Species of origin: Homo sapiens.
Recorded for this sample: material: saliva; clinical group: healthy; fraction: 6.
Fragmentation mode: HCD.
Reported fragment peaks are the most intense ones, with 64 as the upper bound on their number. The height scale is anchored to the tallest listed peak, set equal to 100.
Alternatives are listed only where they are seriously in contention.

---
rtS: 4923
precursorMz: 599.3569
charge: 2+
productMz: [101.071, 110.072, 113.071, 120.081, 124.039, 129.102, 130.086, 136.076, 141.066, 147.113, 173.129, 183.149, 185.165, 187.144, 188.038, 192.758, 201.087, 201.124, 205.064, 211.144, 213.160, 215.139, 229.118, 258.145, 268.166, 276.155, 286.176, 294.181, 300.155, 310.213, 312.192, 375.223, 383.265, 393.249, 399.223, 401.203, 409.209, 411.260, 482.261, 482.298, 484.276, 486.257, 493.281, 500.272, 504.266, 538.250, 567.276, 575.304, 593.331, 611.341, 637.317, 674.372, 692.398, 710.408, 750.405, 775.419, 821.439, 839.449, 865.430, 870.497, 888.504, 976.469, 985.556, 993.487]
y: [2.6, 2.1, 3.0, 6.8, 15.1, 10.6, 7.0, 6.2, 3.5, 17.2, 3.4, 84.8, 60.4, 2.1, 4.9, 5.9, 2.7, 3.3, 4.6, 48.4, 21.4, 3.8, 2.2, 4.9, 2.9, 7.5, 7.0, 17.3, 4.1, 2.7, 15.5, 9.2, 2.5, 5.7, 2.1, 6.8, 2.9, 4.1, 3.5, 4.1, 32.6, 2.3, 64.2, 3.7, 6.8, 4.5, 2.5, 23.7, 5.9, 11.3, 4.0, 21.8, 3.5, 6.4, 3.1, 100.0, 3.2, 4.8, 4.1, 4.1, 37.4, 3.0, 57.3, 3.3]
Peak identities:
147.113	y1 +K
276.155	y2 +Q[+0.9840]
375.223	y3 +V
504.266	y4 +E
575.304	y5 +A
674.372	y6 +V
775.419	y7 +T
888.504	y8 +L
985.556	y9 +P
493.281	y9++
213.160	b2 +VL
310.213	b3 +P
129.102	y1-H2O
130.086	y1-NH3
258.145	y2-H2O
486.257	y4-H2O
870.497	y8-H2O
484.276	y9-H2O++
185.165	a2
173.129	internal-TV-CO
183.149	internal-LP-CO
187.144	internal-LT-CO
201.087	internal-AE
201.124	internal-TV
211.144	internal-LP
215.139	internal-LT
229.118	internal-EV
294.181	internal-PLT-H2O
300.155	internal-VAE
312.192	internal-PLT
399.223	internal-VAEV
401.203	internal-TVAE
411.260	internal-PLTV
482.298	internal-PLTVA
611.341	internal-PLTVAE
Match: VLPLTVAEVQ[+0.9840]K
P(correct): 0.99
Calculated monoisotopic mass: 1196.7016 Da
Share of listed intensity explained: 84%
Bonds covered: 9 of 10
Source protein: Mesothelin (MSLN, Q13421)
Position in protein: 539-549
Observed mass: 1196.699 Da
Order taken from the database: V1-L2